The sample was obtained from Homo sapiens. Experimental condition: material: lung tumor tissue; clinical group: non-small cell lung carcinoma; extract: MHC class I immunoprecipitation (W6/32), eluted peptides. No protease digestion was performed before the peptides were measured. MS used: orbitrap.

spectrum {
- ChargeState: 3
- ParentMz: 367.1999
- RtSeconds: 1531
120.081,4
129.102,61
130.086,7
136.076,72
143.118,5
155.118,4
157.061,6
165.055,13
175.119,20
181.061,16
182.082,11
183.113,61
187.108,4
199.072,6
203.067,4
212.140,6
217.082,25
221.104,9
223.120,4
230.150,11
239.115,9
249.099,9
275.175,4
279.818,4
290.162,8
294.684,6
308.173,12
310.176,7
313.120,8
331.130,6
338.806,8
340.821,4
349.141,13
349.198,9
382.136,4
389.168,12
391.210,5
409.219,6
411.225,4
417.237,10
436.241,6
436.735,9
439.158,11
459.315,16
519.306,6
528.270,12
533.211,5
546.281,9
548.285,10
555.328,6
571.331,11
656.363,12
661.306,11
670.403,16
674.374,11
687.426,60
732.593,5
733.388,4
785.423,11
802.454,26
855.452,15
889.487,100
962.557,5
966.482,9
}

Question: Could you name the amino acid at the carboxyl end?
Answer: R, that is, arginine.

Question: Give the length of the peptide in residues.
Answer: Number of residues: 9.

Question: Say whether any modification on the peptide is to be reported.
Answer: Yes, the peptide has cyclisation to pyroglutamate on the N-terminus.

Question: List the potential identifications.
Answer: [Gln->pyro-Glu]-QVSDVEKRR
How sure: 99%

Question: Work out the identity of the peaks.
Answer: [(889.487, "y7"), (183.113, "a2"), (687.426, "y5"), (802.454, "y6"), (175.119, "y1"), (459.315, "y3"), (670.403, "y5-NH3"), (571.331, "y4-NH3"), (785.423, "y6-NH3"), (436.735, "y7-NH3^2"), (294.684, "y4^2"), (436.241, "y7-H2O^2")]
Probably co-isolated: DEHGLHTKY/3 at m/z 367.18, with y1 182.082, y2 310.176, b3 382.136, y3 411.225, b4 439.158, y4 548.285, y7 855.452